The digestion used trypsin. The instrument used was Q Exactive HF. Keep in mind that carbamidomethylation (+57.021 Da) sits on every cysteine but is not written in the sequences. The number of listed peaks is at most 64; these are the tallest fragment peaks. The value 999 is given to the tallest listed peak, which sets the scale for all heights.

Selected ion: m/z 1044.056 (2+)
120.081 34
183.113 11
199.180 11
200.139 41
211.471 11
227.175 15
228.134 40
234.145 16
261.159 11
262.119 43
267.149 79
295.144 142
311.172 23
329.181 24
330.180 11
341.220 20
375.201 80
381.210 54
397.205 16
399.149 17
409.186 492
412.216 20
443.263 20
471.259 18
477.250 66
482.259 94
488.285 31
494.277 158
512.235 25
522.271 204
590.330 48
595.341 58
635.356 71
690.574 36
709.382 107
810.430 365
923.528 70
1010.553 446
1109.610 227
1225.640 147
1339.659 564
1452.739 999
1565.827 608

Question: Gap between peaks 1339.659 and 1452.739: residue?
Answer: They sit 113.080 apart, and that matches leucine or isoleucine (L/I) (residue mass 113.084).

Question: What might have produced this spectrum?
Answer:
- FFNIILDDVSITNLTFSK (99%)

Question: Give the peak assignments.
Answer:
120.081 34 immonium F
183.113 11 none
199.180 11 int(II-CO)
200.139 41 int(NI-CO)
211.471 11 none
227.175 15 int(II)
228.134 40 int(NI)
234.145 16 y2
261.159 11 none
262.119 43 int(FN)
267.149 79 a2
295.144 142 b2
311.172 23 int(ITN-H2O)
329.181 24 int(ITN)
330.180 11 none
341.220 20 none
375.201 80 int(FNI)
381.210 54 y3
397.205 16 none
399.149 17 none
409.186 492 b3
412.216 20 none
443.263 20 none
471.259 18 none
477.250 66 none
482.259 94 y4
488.285 31 int(FNII)
494.277 158 a4
512.235 25 none
522.271 204 b4
590.330 48 none
595.341 58 y5
635.356 71 b5
690.574 36 none
709.382 107 y6
810.430 365 y7
923.528 70 y8
1010.553 446 y9
1109.610 227 y10
1225.640 147 none
1339.659 564 y12
1452.739 999 y13
1565.827 608 y14

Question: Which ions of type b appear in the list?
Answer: b2, b3, b4 and b5.

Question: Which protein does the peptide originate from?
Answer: Prohibitin (PPAR00522_LOCUS22143, A0A7S0VRM3, Polytomella parva), residues 182 to 199; it is shared, with other genes numbering 1.

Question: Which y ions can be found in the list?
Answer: y2, y3, y4, y5, y6, y7, y8, y9, y10, y12, y13 and y14.